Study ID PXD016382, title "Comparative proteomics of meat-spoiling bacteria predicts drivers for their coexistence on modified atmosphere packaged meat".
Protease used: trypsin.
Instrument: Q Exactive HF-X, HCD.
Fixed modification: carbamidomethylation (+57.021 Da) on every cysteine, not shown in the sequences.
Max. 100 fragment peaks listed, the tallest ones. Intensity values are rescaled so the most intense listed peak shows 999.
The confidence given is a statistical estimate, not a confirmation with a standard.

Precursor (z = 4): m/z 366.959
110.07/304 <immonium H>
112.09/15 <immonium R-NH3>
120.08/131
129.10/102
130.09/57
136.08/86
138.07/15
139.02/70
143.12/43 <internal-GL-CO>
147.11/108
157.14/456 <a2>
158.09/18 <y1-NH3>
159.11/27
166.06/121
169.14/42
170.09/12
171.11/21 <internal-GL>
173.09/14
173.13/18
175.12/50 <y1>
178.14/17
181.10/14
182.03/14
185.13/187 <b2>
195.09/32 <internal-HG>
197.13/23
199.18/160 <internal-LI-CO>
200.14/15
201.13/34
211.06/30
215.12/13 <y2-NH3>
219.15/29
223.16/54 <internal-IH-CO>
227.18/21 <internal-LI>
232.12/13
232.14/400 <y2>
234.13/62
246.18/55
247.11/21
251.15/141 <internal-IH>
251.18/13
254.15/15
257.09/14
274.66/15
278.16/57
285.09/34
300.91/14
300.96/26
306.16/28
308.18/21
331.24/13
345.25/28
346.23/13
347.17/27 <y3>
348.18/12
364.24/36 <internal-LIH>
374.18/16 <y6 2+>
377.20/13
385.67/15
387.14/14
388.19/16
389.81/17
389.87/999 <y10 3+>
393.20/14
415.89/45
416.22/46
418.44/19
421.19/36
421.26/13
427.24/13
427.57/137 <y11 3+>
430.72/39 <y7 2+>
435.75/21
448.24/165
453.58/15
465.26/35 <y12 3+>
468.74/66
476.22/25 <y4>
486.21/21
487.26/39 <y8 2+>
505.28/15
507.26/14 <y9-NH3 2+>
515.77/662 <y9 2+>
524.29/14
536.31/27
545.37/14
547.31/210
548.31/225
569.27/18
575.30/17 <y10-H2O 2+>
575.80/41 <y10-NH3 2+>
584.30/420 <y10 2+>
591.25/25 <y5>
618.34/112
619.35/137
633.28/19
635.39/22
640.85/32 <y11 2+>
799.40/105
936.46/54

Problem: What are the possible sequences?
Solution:
#1 ALIHGLIRDEDGR - confident

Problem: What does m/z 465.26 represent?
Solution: For m/z 465.26, the assignment is y12 3+: the last 12 residues (LIHGLIRDEDGR), charge 3+.

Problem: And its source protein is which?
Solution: Valine--tRNA ligase (valS, A0AAW9KDL0, Carnobacterium maltaromaticum), residues 511 to 523.

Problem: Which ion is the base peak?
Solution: Ion y10 3+ is the peak at m/z 389.87: the last 10 residues (HGLIRDEDGR), charge 3+.